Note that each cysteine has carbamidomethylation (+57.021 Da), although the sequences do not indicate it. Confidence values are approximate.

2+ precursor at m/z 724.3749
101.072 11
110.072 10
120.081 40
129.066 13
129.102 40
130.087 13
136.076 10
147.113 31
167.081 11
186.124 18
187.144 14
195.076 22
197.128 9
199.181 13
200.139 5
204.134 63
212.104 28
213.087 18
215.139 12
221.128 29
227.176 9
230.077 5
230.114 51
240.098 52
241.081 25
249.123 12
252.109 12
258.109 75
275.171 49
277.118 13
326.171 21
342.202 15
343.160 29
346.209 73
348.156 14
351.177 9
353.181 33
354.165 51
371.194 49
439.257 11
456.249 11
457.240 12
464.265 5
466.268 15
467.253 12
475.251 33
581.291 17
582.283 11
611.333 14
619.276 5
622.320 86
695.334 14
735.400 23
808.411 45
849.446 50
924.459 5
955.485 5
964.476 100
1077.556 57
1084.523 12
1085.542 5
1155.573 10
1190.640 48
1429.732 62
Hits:
1. QELLDNIFEAAGK, 99%
Molecular formula: C64H102N16O22 | Theoretical neutral mass: 1446.7355 Da | Taxon: Verticillium dahliae | Measured neutral mass: 1446.735 Da
Peak labels:
147.113 → y1
204.134 → y2
275.171 → y3
346.209 → y4
475.251 → y5
622.320 → y6
735.400 → y7
849.446 → y8
964.476 → y9
1077.556 → y10
1190.640 → y11
258.109 → b2
371.194 → b3
129.102 → y1-H2O
130.087 → y1-NH3
186.124 → y2-H2O
457.240 → y5-H2O
240.098 → b2-H2O
241.081 → b2-NH3
353.181 → b3-H2O
354.165 → b3-NH3
466.268 → b4-H2O
467.253 → b4-NH3
581.291 → b5-H2O
695.334 → b6-H2O
955.485 → b8-H2O
1084.523 → b9-H2O
1155.573 → b10-H2O
101.072 → a1
230.114 → a2
129.066 → int. AG
199.181 → int. LL-CO
227.176 → int. LL
230.077 → int. DN
249.123 → int. FE-CO
277.118 → int. FE
342.202 → int. LLD
343.160 → int. LDN
348.156 → int. FEA
120.081 → Imm-F

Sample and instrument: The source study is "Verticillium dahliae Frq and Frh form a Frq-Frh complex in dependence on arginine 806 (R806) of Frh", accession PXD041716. organism=Verticillium dahliae JR2. Recorded for this sample: strain: JR2; material: mycelium; medium: simulated xylem medium; time: 2 days; extract: GFP pull-down eluate. The digesting enzyme was trypsin. These spectra were measured on Q Exactive HF. Peaks come from MaxQuant's processed lists, in which most multiply charged fragments are given as 1+.